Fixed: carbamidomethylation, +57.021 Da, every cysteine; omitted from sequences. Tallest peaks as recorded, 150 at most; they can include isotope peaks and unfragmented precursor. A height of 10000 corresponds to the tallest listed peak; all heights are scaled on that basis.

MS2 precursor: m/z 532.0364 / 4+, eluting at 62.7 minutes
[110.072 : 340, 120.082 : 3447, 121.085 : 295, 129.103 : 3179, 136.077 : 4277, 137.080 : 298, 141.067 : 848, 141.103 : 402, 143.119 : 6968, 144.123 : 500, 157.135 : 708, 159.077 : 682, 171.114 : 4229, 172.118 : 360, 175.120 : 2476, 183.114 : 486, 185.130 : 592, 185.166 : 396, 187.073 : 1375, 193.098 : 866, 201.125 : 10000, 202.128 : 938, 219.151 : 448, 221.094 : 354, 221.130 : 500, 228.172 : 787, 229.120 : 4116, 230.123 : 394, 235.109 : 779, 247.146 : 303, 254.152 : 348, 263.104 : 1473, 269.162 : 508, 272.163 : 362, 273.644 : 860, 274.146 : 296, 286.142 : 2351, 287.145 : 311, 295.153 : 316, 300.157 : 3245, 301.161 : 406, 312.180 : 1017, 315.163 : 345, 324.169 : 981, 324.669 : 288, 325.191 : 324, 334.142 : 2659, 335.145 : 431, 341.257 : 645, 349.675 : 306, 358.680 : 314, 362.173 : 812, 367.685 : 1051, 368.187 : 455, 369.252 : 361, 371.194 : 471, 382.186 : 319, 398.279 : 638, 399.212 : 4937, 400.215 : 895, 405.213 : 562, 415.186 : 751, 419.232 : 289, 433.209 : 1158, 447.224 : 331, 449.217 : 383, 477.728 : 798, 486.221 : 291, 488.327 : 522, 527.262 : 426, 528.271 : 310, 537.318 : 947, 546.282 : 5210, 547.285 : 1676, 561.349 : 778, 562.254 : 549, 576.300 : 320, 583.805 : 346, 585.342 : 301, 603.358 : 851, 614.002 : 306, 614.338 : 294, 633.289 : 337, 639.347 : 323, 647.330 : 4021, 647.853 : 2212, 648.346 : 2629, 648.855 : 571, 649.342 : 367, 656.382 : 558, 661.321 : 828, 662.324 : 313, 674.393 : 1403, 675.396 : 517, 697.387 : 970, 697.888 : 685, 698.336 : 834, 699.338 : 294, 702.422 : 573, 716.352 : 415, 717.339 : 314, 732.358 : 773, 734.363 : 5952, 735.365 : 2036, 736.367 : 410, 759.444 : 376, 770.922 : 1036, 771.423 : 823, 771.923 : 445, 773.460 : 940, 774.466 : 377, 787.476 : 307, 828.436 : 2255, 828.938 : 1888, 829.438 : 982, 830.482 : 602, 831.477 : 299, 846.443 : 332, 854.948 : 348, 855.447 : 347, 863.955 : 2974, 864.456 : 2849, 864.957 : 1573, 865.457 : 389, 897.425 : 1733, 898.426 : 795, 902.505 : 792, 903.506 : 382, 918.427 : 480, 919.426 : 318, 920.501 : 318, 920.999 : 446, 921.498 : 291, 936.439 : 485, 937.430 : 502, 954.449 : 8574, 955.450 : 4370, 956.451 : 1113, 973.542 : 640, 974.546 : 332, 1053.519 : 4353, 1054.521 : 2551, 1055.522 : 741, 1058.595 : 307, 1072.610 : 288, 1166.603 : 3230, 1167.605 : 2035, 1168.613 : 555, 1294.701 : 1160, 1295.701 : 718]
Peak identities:
y9: 1053.519
y9²⁺: 527.262
y10: 1166.603
y10²⁺: 583.805
y11: 1294.701
y11²⁺: 647.853
y12²⁺: 697.387
y13²⁺: 770.922
y14²⁺: 828.436
y15²⁺: 863.955
y15³⁺: 576.300
y16²⁺: 920.501
y16³⁺: 614.002
b2: 171.114
b3: 286.142
b7: 732.358
b10: 1072.610
y15-H2O²⁺: 854.948
a2: 143.119
ADL internal: 300.157
ADF internal: 334.142
VKI internal: 341.257
DFV internal: 362.173
ADLA internal: 371.194
DLAD internal: 415.186
ADFV internal: 433.209
LADF internal: 447.224
FVKI internal: 488.327
imm. H: 110.072
imm. F: 120.082
imm. F M+1: 121.085
a2 M+1: 144.123
b2 M+1: 172.118
b3 M+1: 287.145
ADL internal M+1: 301.161
ADF internal M+1: 335.145
y16³⁺ M+1: 614.338
y12²⁺ M+1: 697.888
y13²⁺ M+1: 771.423
y13²⁺ M+2: 771.923
y14²⁺ M+1: 828.938
y14²⁺ M+2: 829.438
y15-H2O²⁺ M+1: 855.447
y15²⁺ M+1: 864.456
y15²⁺ M+2: 864.957
y15²⁺ M+3: 865.457
y16²⁺ M+1: 920.999
y16²⁺ M+2: 921.498
y9 M+1: 1054.521
y9 M+2: 1055.522
y10 M+1: 1167.605
y10 M+2: 1168.613
y11 M+1: 1295.701
Proposed sequence: VADLADFVKIAHPEPAFRE
Chance of being right: 99%
Modifications: none
Error: +7.6 ppm
Cleavages seen: 9 of 18
Observed mass: 2124.116 Da
Order not shown by the fragments: V1-A2, A11-E19

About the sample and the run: Species: Homo sapiens. Dissociation method: HCD.